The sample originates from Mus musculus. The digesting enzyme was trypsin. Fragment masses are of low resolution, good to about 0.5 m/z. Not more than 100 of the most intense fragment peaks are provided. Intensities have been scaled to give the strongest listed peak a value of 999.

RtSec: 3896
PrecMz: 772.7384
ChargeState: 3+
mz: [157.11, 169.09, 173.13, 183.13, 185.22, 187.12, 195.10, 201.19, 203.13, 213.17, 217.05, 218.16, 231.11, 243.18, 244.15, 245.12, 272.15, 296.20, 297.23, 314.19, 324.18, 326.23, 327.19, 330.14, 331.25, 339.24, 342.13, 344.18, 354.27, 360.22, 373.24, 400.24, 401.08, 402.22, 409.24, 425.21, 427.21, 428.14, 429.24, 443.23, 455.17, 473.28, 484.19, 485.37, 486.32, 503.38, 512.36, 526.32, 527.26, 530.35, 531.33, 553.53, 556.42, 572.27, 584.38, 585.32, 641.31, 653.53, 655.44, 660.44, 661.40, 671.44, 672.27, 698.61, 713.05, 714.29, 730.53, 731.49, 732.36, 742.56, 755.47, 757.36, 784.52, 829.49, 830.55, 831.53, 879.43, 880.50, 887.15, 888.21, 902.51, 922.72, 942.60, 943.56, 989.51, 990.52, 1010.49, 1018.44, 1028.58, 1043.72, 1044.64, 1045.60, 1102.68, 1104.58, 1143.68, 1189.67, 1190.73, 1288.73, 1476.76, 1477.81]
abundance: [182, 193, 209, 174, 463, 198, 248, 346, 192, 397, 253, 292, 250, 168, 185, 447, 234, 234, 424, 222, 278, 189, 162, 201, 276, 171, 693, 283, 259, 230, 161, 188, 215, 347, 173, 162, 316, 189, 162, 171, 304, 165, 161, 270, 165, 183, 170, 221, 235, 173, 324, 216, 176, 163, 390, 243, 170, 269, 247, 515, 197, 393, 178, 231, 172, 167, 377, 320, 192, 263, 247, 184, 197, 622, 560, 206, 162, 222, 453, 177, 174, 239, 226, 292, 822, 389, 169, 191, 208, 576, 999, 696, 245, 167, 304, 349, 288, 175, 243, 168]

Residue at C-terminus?
K = lysine.

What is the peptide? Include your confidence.
ETELAPAKGMVSLSEIEEALAK
Assignment confidence: confident, 99%

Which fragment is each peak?
989.51 [y9] | 342.13 [b3-H2O] | 1043.72 [y20²⁺] | 660.44 [y6] | 887.15 [y17²⁺] | 990.52 [y9 iso1] | 1189.67 [y11] | 402.22 [y4] | 531.33 [y5] | 218.16 [y2] | 1190.73 [y11 iso1] | 331.25 [y3] | 231.11 [b2] | 655.44 [b13-H2O²⁺] | 755.47 [y7-H2O] | 1102.68 [y10] | 1476.76 [y14] | 922.72 [y18²⁺] | 360.22 [b3] | 880.50 [b9-NH3] | 314.19 [y3-NH3] | 1028.58 [b10] | 661.40 [y6 iso1] | 203.13 [a2] | 1288.73 [y12] | 902.51 [y8] | 641.31 [b6] | 1010.49 [b10-H2O] | 1477.81 [y14 iso1] | 473.28 [b4] | 879.43 [b9-H2O]

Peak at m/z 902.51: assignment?
That peak, m/z 902.51, is y8: the last 8 residues (EIEEALAK), charge 1+.

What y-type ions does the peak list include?
y2, y3, y4, y5, y6, y8, y9, y10, y11, y12, y14, y17, y18 and y20.

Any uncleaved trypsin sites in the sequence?
1 (after K8).

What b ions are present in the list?
b2, b3, b4, b6 and b10.